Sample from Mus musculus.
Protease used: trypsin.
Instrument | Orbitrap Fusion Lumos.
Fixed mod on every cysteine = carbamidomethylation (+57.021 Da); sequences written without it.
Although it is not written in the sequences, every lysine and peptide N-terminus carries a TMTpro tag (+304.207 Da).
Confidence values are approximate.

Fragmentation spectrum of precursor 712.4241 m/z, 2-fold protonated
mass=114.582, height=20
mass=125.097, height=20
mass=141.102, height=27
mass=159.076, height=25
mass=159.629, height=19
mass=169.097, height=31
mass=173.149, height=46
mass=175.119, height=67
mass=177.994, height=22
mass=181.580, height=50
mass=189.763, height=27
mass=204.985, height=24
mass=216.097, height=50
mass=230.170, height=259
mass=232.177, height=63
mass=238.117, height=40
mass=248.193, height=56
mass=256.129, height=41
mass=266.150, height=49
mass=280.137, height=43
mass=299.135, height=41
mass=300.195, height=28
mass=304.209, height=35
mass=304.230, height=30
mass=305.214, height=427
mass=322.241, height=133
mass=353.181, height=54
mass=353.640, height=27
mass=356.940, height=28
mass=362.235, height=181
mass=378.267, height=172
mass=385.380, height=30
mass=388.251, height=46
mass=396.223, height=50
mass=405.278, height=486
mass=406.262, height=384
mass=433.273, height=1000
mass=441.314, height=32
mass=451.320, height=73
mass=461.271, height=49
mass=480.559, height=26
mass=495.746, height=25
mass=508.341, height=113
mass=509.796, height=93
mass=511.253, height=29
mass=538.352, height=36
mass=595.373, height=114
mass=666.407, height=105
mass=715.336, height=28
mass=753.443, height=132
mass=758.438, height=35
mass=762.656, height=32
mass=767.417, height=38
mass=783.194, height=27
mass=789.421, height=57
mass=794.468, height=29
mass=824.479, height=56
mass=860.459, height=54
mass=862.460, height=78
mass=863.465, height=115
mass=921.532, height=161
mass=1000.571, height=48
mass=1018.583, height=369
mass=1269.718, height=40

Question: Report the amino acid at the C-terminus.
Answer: Lysine, written K.

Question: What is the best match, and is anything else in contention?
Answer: {"TPPASASGK": "99%"}

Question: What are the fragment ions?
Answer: 216.097 internal ASG | 238.117 internal PAS-H2O | 256.129 internal PAS | 266.150 internal PPA | 305.214 cleaved tag | 353.181 internal PPAS | 378.267 a1 | 406.262 b1 | 451.320 y1 | 461.271 y7^2 | 508.341 y2 | 509.796 y8^2 | 511.253 internal PPASAS | 595.373 y3 | 666.407 y4 | 753.443 y5 | 758.438 b5 | 824.479 y6 | 921.532 y7 | 1000.571 y8-H2O | 1018.583 y8

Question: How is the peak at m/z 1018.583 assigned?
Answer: m/z 1018.583 is due to y8, that is, the last 8 residues (PPASASGK), charge 1+.

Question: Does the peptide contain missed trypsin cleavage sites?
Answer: There are none.

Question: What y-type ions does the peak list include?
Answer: y1, y2, y3, y4, y5, y6, y7 and y8.